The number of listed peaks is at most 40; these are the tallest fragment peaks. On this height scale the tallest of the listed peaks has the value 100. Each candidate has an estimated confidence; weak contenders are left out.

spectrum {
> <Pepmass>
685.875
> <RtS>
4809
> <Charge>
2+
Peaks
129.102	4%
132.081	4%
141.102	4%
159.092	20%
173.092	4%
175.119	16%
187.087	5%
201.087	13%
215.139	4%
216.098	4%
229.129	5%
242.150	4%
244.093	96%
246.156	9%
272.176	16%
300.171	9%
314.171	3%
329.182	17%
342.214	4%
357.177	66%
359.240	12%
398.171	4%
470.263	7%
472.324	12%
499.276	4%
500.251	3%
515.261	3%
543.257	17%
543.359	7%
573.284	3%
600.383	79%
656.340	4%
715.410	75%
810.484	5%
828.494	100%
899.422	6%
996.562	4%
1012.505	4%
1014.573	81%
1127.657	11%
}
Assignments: 175.119 = y1, 246.156 = y2, 359.240 = y3, 472.324 = y4, 543.359 = y5, 600.383 = y6, 715.410 = y7, 828.494 = y8, 1014.573 = y9, 1127.657 = y10, 244.093 = b2, 357.177 = b3, 543.257 = b4, 656.340 = b5, 899.422 = b8, 1012.505 = b9, 229.129 = y2-17, 342.214 = y3-17, 810.484 = y8-18, 996.562 = y9-18, 499.276 = y9-17^2+, 216.098 = a2, 329.182 = a3, 515.261 = a4, 242.150 = GAL internal, 272.176 = LW-28 internal, 300.171 = LW internal, 159.092 = imm. W
Candidate: (carb)-AELWLDGALLAR
Confidence: 0.99
Modified residues: carbamylation on the N-terminus | Calculated monoisotopic mass: 1369.7354 Da | Share of listed intensity explained: 92% | Cleavages seen: 10 of 11 | Observed mass: 1369.735 Da | Residues the ladder does not order: A1-E2

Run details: Taxonomy: Homo sapiens. Protease used: trypsin. Peptides were fragmented with HCD.